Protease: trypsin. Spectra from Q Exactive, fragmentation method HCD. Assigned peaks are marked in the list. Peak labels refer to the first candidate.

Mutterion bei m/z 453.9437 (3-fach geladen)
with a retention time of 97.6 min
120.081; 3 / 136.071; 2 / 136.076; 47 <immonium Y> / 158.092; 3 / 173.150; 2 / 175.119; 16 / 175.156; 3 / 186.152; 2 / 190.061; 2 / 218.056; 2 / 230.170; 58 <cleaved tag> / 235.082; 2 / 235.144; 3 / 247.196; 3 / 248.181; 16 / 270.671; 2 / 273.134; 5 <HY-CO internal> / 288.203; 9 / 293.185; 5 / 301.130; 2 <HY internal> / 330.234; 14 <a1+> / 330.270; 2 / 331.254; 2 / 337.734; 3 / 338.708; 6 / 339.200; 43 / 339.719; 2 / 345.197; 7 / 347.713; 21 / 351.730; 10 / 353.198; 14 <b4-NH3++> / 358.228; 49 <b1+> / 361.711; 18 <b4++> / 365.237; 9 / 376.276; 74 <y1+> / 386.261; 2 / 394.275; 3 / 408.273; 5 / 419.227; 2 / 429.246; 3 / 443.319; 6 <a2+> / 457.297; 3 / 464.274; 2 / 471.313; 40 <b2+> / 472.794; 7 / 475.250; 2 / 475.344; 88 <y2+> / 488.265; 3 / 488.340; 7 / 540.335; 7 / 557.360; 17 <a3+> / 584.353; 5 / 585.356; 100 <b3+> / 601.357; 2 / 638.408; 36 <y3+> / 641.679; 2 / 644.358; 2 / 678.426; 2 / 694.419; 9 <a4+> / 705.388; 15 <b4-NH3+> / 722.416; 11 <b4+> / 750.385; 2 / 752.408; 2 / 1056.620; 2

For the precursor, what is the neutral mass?
1358.809 Da, i.e. (m/z − 1.00728) × 3.

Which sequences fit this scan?
1. [+229.1629]-QLNHYVK[+229.1629]	secure